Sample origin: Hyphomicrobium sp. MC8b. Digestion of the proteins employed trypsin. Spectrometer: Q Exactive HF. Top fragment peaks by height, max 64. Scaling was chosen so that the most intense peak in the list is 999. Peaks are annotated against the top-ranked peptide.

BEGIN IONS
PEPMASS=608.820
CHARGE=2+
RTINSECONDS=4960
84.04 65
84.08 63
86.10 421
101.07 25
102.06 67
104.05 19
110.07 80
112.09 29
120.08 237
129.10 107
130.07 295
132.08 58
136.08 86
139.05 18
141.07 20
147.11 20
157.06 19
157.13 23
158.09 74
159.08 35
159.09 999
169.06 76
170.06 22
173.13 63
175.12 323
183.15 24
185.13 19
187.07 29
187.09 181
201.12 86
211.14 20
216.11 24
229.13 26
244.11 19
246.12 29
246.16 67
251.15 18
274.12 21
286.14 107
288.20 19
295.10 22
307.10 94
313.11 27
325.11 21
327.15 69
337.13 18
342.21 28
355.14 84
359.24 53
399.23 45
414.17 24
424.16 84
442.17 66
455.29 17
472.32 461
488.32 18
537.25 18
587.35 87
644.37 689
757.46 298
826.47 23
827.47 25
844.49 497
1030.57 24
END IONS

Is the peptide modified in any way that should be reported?
Modifications to report: none.

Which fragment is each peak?
* 175.12 = y1
* 246.16 = y2
* 359.24 = y3
* 472.32 = y4
* 587.35 = y5
* 644.37 = y6
* 757.46 = y7
* 844.49 = y8
* 1030.57 = y9
* 187.07 = b2
* 158.09 = y1-NH3
* 229.13 = y2-NH3
* 342.21 = y3-NH3
* 455.29 = y4-NH3
* 826.47 = y8-H2O
* 169.06 = b2-H2O
* 355.14 = b3-H2O
* 442.17 = b4-H2O
* 102.06 = a1
* 159.08 = a2
* 157.13 = int LA-CO
* 173.13 = int SL-CO
* 185.13 = int LA
* 201.12 = int SL
* 216.11 = int GW-CO
* 244.11 = int GW
* 246.12 = int WS-CO
* 274.12 = int WS
* 286.14 = int LGD
* 399.23 = int LGDL
* 84.04 = immonium E-H2O
* 86.10 = immonium L/I
* 112.09 = immonium R-NH3
* 159.09 = immonium W

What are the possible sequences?
1. EGWSLGDLLAR - 99%

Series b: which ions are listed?
b2.

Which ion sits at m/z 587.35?
The ion observed at m/z 587.35 is y5. It represents the last 5 residues (DLLAR), charge 1+.

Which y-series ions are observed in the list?
y1, y2, y3, y4, y5, y6, y7, y8 and y9.